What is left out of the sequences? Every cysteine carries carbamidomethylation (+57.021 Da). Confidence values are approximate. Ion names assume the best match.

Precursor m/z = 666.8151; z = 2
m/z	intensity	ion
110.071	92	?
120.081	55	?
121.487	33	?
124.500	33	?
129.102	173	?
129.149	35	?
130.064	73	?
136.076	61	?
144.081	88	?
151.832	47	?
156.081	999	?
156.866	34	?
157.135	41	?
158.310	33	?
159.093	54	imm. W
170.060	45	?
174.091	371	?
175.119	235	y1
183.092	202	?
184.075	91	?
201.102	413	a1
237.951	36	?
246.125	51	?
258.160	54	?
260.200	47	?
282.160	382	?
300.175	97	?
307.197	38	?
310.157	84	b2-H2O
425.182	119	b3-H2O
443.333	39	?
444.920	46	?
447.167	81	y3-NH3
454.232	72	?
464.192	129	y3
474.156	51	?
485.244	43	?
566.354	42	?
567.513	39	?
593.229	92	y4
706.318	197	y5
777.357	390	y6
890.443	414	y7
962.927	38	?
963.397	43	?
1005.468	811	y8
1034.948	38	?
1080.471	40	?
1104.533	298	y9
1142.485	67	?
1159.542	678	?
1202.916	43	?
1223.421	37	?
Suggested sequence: (ac)-WVDIALECER - 0.99
Formula: C58H89N15O19S | Calculated monoisotopic mass: 1331.6180 Da | Bond coverage: 8 of 9 | Observed mass: 1331.616 Da

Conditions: The biological material was derived from Homo sapiens. Proteins were subjected to digestion with trypsin. Fragmentation method: HCD.